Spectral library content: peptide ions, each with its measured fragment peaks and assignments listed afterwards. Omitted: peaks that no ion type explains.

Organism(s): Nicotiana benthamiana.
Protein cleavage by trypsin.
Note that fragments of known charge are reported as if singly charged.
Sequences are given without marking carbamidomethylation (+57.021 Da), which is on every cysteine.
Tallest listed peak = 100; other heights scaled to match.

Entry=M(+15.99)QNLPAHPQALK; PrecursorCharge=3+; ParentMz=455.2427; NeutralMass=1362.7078
#m/z	INTENSITY	assignment
101.071	17.14	imm. Q
110.071	59.62	imm. H
129.102	47.90	y1-H2O
130.086	25.13	y1-NH3
147.113	48.52	y1
260.197	7.50	y2
276.101	9.28	b2
556.346	57.25	y5
602.308	7.66	internal-PAHPQA
764.445	10.29	y7
861.493	100.00	y8
974.583	7.49	y9
1199.655	17.41	y11-NH3
Assignment confidence: 99%

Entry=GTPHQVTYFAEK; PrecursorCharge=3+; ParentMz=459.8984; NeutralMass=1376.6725
#m/z	INTENSITY	assignment
101.071	7.15	imm. Q
101.107	7.04	imm. K
102.055	10.48	imm. E
110.071	10.08	imm. H
120.081	26.89	imm. F
129.102	100.00	y1-H2O
130.086	9.75	y1-NH3
131.081	24.85	a2
136.076	17.96	imm. Y
147.113	29.78	y1
159.076	16.08	b2
258.143	11.33	y2-H2O
347.190	11.91	y3
494.260	15.99	y4
657.326	12.66	y5
758.370	9.44	y6
857.441	7.65	y7
985.499	13.77	y8
1122.554	20.09	y9
1219.610	22.50	y10
Assignment confidence: 99%

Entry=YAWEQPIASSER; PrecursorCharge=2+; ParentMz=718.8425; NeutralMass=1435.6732
#m/z	INTENSITY	assignment
101.071	3.56	imm. Q
136.076	10.33	imm. Y
159.092	42.94	imm. W
175.119	5.86	y1
207.113	8.28	a2
230.128	1.09	internal-AW-CO
235.108	7.54	b2
240.098	1.21	internal-EQ-H2O
258.108	1.57	internal-EQ
258.124	5.20	internal-AW
282.181	2.13	internal-PIA
288.134	3.03	internal-WE-CO
316.129	12.25	internal-WE
387.165	2.44	internal-AWE
391.193	1.93	y3
421.188	9.18	b3
444.188	7.09	internal-WEQ
478.225	6.28	y4
515.225	1.28	internal-AWEQ
522.235	2.14	a4
549.263	7.27	y5
550.228	9.16	b4
662.347	4.45	y6
678.287	3.40	b5
741.389	1.08	y7-H2O
742.375	1.52	y7-NH3
759.399	100.00	y7
869.447	8.58	y8-H2O
870.432	7.08	y8-NH3
887.458	33.54	y8
998.489	2.03	y9-H2O
999.481	3.31	y9-NH3
1016.500	30.91	y9
1185.553	6.60	y10-NH3
1202.578	13.59	y10
1273.620	2.85	y11
Assignment confidence: 99%

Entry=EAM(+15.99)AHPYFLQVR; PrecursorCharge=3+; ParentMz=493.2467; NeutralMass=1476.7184
#m/z	INTENSITY	assignment
101.071	22.24	imm. Q
102.055	23.01	a1
110.071	31.68	imm. H
120.081	92.63	imm. F
136.076	30.65	imm. Y
173.092	64.97	a2
175.119	34.73	y1
330.111	21.09	b3-H2O
402.246	65.52	y3
413.236	16.58	y6(2+)
515.329	63.97	y4
639.321	15.30	y10(2+)
662.399	66.03	y5
798.323	36.17	b7-H2O
825.459	17.54	y6
922.514	100.00	y7
945.391	18.02	b8-H2O
Assignment confidence: 99%

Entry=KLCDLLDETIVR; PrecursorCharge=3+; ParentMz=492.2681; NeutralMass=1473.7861
#m/z	INTENSITY	assignment
102.055	25.16	imm. E
175.119	29.79	y1
257.161	6.03	y2-NH3
274.187	29.51	y2
357.693	5.96	y6-H2O(2+)
387.272	37.37	y3
389.149	20.44	internal-LCD
488.319	67.09	y4
499.234	7.25	b4-H2O
502.234	5.91	internal-LCDL
517.244	37.68	b4
599.351	14.68	y5-H2O
602.333	12.54	a5
612.317	7.11	b5-H2O
617.362	44.50	y5
630.328	100.00	b5
714.377	20.27	y6-H2O
732.389	83.57	y6
743.412	14.44	b6
858.438	21.92	b7
Assignment confidence: 99%

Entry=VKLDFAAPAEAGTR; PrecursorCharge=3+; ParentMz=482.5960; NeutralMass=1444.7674
#m/z	INTENSITY	assignment
102.055	6.61	imm. E
120.081	22.64	imm. F
175.119	10.74	y1
211.144	3.24	b2-NH3
240.134	2.81	internal-AAP
298.139	4.16	internal-PAE
333.188	10.45	y3
404.225	18.84	y4
405.178	2.72	internal-DFAA
447.224	2.96	internal-LDFA
515.256	3.06	y5-H2O
533.268	31.74	y5
604.304	33.18	y6
683.348	3.37	y7-H2O
701.357	100.00	y7
745.424	26.34	b7
772.393	2.99	y8
Assignment confidence: 99%